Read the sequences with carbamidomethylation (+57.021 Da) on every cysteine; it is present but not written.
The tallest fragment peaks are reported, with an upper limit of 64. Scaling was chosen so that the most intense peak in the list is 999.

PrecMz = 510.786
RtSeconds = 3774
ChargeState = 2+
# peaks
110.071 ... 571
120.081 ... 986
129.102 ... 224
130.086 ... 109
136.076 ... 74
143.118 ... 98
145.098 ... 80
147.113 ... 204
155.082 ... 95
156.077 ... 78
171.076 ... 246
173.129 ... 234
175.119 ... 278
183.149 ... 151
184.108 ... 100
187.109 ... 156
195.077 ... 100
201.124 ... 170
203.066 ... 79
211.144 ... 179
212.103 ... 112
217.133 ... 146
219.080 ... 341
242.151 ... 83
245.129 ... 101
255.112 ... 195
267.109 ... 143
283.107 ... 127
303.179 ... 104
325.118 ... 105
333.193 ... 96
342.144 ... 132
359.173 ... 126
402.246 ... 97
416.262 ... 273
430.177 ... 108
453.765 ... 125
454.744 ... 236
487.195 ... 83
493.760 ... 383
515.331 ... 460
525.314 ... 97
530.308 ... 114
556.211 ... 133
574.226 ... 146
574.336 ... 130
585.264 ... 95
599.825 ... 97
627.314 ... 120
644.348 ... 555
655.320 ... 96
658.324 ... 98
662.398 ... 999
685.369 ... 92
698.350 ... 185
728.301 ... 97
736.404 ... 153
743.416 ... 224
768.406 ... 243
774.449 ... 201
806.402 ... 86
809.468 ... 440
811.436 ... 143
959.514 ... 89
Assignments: 175.119 y(1) +R | 303.179 y(2) +Q | 416.262 y(3) +L | 515.331 y(4) +V | 662.398 y(5) +F | 809.468 y(6) +F | 453.765 y(7)^2 +P | 212.103 b(2) +NP | 359.173 b(3) +F | 195.077 b(2)-NH3 | 342.144 b(3)-NH3 | 184.108 a(2) | 120.081 immonium F
Proposed peptides: {"NPFFVLQR": "confident, 99%"}
Modifications: none; Share of listed intensity explained: 34%; Bond coverage: 7 of 7; Protein match: TBC1 domain family member 9B (Tbc1d9b, Q5SVR0); Position in protein: 21-28; Taxon: Mus musculus; Measured neutral mass: 1019.557 Da; Peptide ends: one end was not made by the enzyme; Order not shown by the fragments: none

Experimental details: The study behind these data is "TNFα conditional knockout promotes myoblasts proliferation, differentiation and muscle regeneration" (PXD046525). Source species: Mus musculus. Digestion protease: trypsin. Which instrument and fragmentation? Orbitrap Exploris 480 and HCD.